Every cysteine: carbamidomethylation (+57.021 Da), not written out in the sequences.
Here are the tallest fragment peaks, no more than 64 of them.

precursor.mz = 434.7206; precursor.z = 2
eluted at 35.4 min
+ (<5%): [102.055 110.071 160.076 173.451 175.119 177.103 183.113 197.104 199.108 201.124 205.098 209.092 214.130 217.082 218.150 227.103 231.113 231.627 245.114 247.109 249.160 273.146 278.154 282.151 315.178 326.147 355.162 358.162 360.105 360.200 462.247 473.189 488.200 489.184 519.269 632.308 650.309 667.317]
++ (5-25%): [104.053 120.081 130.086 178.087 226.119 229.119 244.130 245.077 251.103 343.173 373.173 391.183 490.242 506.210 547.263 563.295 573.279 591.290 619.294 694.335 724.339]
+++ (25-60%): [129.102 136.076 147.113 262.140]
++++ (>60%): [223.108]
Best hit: GREFTMK (98%)
Monoisotopic mass: 867.4273 Da
Intensity explained: 31%
From protein: Proline--tRNA ligase (proS, Q8RIE2)
Location: 152-158
Order taken from the database: G1-R2
Interpreted peaks: 129.102 y1-H2O | 147.113 y1 | 130.086 y1-NH3 | 120.081 immonium F | 563.295 a5 | 104.053 immonium M | 591.290 b5 | 573.279 b5-H2O | 490.242 b4 | 343.173 b3 | 197.104 b2-NH3 | 462.247 a4 | 326.147 b3-NH3 | 278.154 y2 | 214.130 b2 | 315.178 a3 | 102.055 immonium E

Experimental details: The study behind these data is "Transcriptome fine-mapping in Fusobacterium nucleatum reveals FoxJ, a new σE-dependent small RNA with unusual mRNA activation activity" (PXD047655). Taxonomy: Fusobacterium nucleatum subsp. nucleatum ATCC 23726. Conditions of this sample: strain: ATCC 23726; material: cells; genome: NZ_CP028109.1. Peptides were produced with trypsin as the protease. The mass spectrometer used was Orbitrap Fusion, with HCD as the fragmentation method.